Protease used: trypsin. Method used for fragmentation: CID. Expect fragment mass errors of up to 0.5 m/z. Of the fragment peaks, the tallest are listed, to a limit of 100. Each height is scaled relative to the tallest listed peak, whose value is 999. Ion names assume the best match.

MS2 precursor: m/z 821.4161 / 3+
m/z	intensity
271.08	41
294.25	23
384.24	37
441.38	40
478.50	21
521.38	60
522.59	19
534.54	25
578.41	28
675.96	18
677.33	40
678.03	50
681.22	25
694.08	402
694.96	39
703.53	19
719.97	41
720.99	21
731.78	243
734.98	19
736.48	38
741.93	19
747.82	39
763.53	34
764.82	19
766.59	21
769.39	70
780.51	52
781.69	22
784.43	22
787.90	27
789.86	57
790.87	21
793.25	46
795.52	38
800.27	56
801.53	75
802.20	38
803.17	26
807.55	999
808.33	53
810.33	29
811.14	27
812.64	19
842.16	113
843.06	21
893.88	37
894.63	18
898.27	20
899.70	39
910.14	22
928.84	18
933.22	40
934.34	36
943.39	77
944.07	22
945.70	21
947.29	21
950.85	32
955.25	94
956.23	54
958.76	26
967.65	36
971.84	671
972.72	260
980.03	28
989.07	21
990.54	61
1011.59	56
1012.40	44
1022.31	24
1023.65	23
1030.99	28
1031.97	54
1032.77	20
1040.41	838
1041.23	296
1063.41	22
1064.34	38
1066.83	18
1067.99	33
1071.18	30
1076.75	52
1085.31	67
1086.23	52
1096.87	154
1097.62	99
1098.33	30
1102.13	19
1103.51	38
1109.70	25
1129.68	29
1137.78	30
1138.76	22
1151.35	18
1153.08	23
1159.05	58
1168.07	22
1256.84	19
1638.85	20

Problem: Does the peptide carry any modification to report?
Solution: Yes (carbamylation on the N-terminus).

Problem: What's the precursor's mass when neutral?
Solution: Subtract 1.00728 from the m/z and multiply the result by 3: 2461.226 Da.

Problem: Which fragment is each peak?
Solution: 294.25 is y2 +FK | 441.38 is y3 +F | 677.33 is y11++ | 842.16 is y14++ +SLE | 899.70 is y15++ +D | 971.84 is y17++ +GS | 1040.41 is y18++ +H | 694.08 is y18+++ | 1096.87 is y19++ +I | 731.78 is y19+++ | 1153.08 is y20++ +I | 271.08 is b2 +[+43.0058]-NI | 384.24 is b3 +I | 521.38 is b4 +H | 578.41 is b5 +G | 780.51 is b7 +SD | 1109.70 is b10 +SLE | 955.25 is b17++ | 1011.59 is b18++ +I | 781.69 is b7 iso1

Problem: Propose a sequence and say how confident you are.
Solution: {"[+43.0058]-NIIHGSDSLESAEREINIFFK": 0.85}

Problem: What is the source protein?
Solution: Nucleoside diphosphate kinase (ndk, P31103), residues 113 to 133.

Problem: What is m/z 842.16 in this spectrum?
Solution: The annotation at m/z 842.16 is y14++, which stands for the last 14 residues (SLESAEREINIFFK), charge 2+.

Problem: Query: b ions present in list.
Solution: b2, b3, b4, b5, b7, b10, b17 and b18.

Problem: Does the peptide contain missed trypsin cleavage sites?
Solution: 1, after R14.